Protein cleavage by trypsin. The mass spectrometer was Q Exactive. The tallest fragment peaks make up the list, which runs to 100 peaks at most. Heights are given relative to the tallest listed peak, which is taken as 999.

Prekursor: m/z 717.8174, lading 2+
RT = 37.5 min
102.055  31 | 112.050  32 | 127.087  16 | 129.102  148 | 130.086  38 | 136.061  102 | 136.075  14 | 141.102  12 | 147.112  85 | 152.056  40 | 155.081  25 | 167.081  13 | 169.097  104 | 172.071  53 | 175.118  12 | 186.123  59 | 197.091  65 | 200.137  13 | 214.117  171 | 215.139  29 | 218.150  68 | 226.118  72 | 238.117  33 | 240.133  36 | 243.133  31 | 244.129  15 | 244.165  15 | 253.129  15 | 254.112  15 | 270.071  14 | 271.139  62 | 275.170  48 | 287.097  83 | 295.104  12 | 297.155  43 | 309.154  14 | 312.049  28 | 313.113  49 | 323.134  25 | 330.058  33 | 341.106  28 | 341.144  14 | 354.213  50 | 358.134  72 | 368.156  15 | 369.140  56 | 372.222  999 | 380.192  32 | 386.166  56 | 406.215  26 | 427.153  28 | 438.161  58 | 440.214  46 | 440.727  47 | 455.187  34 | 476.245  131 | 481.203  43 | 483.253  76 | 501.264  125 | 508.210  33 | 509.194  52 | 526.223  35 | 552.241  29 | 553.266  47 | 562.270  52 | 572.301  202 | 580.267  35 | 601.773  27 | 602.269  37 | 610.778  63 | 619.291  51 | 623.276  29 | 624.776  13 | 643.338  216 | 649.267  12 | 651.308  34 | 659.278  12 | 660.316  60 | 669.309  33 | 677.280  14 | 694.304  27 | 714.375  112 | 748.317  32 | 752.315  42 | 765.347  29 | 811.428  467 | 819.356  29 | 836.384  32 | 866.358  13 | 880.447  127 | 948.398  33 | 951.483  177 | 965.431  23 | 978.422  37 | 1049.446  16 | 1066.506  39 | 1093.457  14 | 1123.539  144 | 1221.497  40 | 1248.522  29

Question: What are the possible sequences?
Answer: VNGDAS(+79.97)PAAAEPGAK, probability 0.99

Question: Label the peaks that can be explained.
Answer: y4 = 372.222; y9 = 811.428; y7 = 643.338; y6 = 572.301; y11-H3PO4 = 951.483; b2 = 214.117; y1-H2O = 129.102; y13-H3PO4 = 1123.539; y11-H3PO4++ = 476.245; y10-H3PO4 = 880.447; y5 = 501.264; y8 = 714.375; int PA = 169.097; y1 = 147.112; int NGD = 287.097; y5-H2O = 483.253; int PGA = 226.118; int NGDA = 358.134; y2 = 218.150; b2-NH3 = 197.091; b3 = 271.139; a2 = 186.123; b4 = 386.166; b4-NH3 = 369.140; int NG = 172.071; y13-H3PO4++ = 562.270; y14-H3PO4++ = 619.291; y4-H2O = 354.213; y3 = 275.170; y10-H3PO4++ = 440.727; int PAAAE = 440.214; y10-NH3++ = 481.203; y12-H3PO4 = 1066.506; y1-NH3 = 130.086; y10 = 978.422; int PAA = 240.133; b6-H3PO4 = 526.223; b10-H3PO4 = 836.384; immonium E = 102.055; b7-H3PO4 = 623.276; b9-H3PO4 = 765.347; y9++ = 406.215; int PG = 155.081; b11-H3PO4 = 965.431; int PG-CO = 127.087; b3-H2O = 253.129; b4-H2O = 368.156; b3-NH3 = 254.112; y2-H2O = 200.137; int PA-CO = 141.102; y14-H2O++ = 659.278

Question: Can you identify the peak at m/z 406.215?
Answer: m/z 406.215 = y9++; the last 9 residues (PAAAEPGAK), charge 2+.